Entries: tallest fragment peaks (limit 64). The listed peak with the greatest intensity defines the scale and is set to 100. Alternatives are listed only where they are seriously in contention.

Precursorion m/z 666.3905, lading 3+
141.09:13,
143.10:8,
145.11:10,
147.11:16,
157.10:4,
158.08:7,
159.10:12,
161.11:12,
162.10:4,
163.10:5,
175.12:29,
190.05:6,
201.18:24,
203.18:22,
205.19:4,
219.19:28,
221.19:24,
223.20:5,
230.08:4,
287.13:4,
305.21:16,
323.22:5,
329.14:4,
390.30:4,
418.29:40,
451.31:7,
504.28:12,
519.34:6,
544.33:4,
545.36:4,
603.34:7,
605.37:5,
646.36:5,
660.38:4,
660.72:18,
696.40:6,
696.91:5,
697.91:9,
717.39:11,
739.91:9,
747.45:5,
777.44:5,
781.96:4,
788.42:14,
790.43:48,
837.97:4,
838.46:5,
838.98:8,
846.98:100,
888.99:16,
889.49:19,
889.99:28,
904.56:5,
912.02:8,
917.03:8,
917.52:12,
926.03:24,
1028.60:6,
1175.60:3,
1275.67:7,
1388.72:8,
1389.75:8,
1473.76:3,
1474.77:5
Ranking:
1. (+304.21)-ITSGNK(+304.21)ANVSIER (confident, 99%)
Modified residues: an iTRAQ 8-plex tag on the N-terminus and an iTRAQ 8-plex tag on K6 | Calculated mass: 1996.1527 Da | Precursor error: -1.5 ppm | Bond coverage: 9 of 12 | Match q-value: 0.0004 | From protein: Uncharacterized protein (PTTT1_LOCUS4447, A0A8J9WZ33) | Location: 94-106 | Species: Phaeodactylum tricornutum | Precursor neutral mass: 1996.150 Da
Ion assignments: 175.12 (y1), 287.13 (y2-17), 390.30 (a1), 418.29 (b1), 504.28 (y4), 519.34 (b2), 603.34 (y5), 605.37 (b6^2), 660.38 (precursor-18^3), 660.72 (precursor-17^3), 696.40 (y10^2), 697.91 (b8^2), 717.39 (y6), 739.91 (y11^2), 747.45 (b9^2), 777.44 (b5), 781.96 (b10-18^2), 788.42 (y7), 790.43 (y12^2), 838.98 (b11-17^2), 912.02 (b12^2)

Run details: This sample is of Phaeodactylum tricornutum origin. The sample: material: cells. enzyme=trypsin. MS/MS acquired on LTQ Orbitrap Velos.